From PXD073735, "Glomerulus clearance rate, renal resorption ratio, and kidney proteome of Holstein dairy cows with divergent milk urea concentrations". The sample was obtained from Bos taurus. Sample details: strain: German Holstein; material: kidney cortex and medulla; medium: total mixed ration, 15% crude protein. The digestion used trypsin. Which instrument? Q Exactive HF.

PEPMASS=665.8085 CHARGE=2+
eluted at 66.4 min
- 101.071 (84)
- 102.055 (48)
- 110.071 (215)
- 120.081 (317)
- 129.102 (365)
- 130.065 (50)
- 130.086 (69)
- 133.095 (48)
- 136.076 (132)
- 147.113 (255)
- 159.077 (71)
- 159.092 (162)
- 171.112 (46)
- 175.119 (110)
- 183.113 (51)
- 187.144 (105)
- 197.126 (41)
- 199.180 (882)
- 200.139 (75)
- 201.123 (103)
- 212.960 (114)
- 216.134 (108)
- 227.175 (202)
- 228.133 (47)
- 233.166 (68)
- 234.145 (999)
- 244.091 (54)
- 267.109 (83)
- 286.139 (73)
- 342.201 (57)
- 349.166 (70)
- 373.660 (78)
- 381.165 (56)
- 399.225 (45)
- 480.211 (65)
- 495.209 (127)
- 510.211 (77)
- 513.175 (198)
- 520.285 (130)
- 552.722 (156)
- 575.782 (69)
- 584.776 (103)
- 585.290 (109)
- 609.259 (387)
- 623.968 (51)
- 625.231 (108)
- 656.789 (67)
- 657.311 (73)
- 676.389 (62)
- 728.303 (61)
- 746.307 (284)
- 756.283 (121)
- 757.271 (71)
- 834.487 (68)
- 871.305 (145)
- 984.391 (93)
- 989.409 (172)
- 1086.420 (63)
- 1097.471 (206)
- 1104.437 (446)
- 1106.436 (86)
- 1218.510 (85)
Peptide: ILDGWHEMDSK, probability 99%
Modifications: none | Elemental formula: C58H87N15O19S | Backbone bonds with an ion: 9 of 10 | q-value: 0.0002 | Precursor neutral mass: 1329.602 Da | Peptide ends: one end was not made by the enzyme | Residues the ladder does not order: none
Assigned peaks:
- 101.071 (84) unassigned
- 102.055 (48) E immonium
- 110.071 (215) H immonium
- 120.081 (317) unassigned
- 129.102 (365) y1-H2O
- 130.065 (50) unassigned
- 130.086 (69) y1-NH3
- 133.095 (48) unassigned
- 136.076 (132) unassigned
- 147.113 (255) y1
- 159.077 (71) unassigned
- 159.092 (162) W immonium
- 171.112 (46) unassigned
- 175.119 (110) unassigned
- 183.113 (51) unassigned
- 187.144 (105) unassigned
- 197.126 (41) unassigned
- 199.180 (882) a2
- 200.139 (75) unassigned
- 201.123 (103) unassigned
- 212.960 (114) unassigned
- 216.134 (108) y2-H2O
- 227.175 (202) b2
- 228.133 (47) unassigned
- 233.166 (68) unassigned
- 234.145 (999) y2
- 244.091 (54) unassigned
- 267.109 (83) int HE
- 286.139 (73) int LDG
- 342.201 (57) b3
- 349.166 (70) y3
- 373.660 (78) y6++
- 381.165 (56) int GWH
- 399.225 (45) b4
- 480.211 (65) y4
- 495.209 (127) y8++
- 510.211 (77) int GWHE
- 513.175 (198) int HEMD
- 520.285 (130) unassigned
- 552.722 (156) y9++
- 575.782 (69) unassigned
- 584.776 (103) unassigned
- 585.290 (109) unassigned
- 609.259 (387) y5
- 623.968 (51) unassigned
- 625.231 (108) unassigned
- 656.789 (67) unassigned
- 657.311 (73) unassigned
- 676.389 (62) unassigned
- 728.303 (61) y6-H2O
- 746.307 (284) y6
- 756.283 (121) unassigned
- 757.271 (71) unassigned
- 834.487 (68) unassigned
- 871.305 (145) unassigned
- 984.391 (93) unassigned
- 989.409 (172) y8
- 1086.420 (63) y9-H2O
- 1097.471 (206) b9
- 1104.437 (446) y9
- 1106.436 (86) unassigned
- 1218.510 (85) unassigned